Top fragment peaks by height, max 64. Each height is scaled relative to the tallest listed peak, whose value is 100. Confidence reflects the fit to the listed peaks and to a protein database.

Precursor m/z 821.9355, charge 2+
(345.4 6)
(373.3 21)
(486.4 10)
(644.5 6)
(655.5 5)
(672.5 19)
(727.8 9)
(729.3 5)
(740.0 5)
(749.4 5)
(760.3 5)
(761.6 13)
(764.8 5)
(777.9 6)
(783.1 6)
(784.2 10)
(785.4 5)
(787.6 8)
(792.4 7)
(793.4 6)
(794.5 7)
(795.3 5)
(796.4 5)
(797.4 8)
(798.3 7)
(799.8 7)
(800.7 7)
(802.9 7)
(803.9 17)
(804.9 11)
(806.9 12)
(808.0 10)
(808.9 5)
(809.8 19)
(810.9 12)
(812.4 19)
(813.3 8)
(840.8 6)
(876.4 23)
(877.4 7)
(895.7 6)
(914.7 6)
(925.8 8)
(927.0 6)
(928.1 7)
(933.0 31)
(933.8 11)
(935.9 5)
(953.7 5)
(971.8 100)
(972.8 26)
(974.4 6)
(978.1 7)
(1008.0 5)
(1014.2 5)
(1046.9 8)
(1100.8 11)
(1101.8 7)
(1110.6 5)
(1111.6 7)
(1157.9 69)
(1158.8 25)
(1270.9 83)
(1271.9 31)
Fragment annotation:
373.3  b2
486.4  b3
644.5  a5
672.5  b5
729.3  y12++
761.6  y6
953.7  y8-H2O
971.8  y8
972.8  y8 isotope
1100.8  y9
1101.8  y9 isotope
1157.9  y10
1158.8  y10 isotope
1270.9  y11
1271.9  y11 isotope
First choice: WWIGEPIWETVVK [confident]
PTMs: none
Molecular formula: C82H115N17O19
Calculated monoisotopic mass: 1641.8555 Da
Mass error: +0.6 ppm
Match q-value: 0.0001
Order not shown by the fragments: P6-I7, W8-K13

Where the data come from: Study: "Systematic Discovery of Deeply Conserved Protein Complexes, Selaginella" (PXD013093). Species of origin: Selaginella moellendorffii. Co-fractionation mass spectrometry of a native protein extract from the spike moss Selaginella moellendorffii to discover conserved protein complexes. One extract from green tissue was separated by size exclusion chromatography and by a triple-column ion exchange series, and each fraction was analysed by LC-MS/MS. Experimental condition: run type: fraction series; material: green tissue; extract: native protein extract, size exclusion chromatography; fraction: SEC fraction 26. The protease here was trypsin. MS/MS acquired on Orbitrap Fusion Lumos. Expect fragment mass errors of up to 0.5 m/z.